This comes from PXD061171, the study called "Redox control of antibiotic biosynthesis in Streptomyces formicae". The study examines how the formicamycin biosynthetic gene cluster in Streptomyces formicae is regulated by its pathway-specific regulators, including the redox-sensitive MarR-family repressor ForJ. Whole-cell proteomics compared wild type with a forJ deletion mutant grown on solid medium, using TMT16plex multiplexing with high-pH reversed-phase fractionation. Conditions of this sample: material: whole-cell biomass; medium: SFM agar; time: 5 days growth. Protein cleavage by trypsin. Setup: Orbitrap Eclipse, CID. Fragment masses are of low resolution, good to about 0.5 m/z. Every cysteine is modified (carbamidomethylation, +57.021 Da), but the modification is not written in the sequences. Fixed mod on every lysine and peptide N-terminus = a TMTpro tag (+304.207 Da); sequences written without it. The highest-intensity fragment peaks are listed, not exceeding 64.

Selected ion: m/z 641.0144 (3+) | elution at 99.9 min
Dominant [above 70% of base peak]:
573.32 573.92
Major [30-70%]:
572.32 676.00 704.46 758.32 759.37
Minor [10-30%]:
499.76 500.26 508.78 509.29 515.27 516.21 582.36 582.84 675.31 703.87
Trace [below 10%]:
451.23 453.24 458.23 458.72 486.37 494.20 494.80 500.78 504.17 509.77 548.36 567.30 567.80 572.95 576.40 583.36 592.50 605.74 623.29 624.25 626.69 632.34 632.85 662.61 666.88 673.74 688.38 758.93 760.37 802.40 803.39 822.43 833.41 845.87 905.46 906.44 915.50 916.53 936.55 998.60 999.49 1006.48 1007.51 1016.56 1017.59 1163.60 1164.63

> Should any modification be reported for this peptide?
No, there is none to report.

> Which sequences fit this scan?
ALSPEITFWGPWGR
Estimated probability: 99%
Alternatives: none

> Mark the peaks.
y4 = 515.27, y5 = 572.32, y6 = 758.32, y7 = 905.46, y7++ = 453.24, y8 = 1006.48, b3 = 576.40, b5 = 802.40, b6 = 915.50, b7 = 1016.56, b7++ = 508.78, b8 = 1163.60, b8++ = 582.36, b9++ = 675.31, b10++ = 703.87, b7-H2O++ = 499.76, b8-H2O++ = 573.32, a3 = 548.36

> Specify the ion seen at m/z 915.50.
Peak at m/z 915.50, assigned b6: the first 6 residues (ALSPEI), charge 1+.

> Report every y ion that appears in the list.
y4, y5, y6, y7 and y8.

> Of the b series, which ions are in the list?
b3, b5, b6, b7, b8, b9 and b10.

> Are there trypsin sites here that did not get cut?
Zero.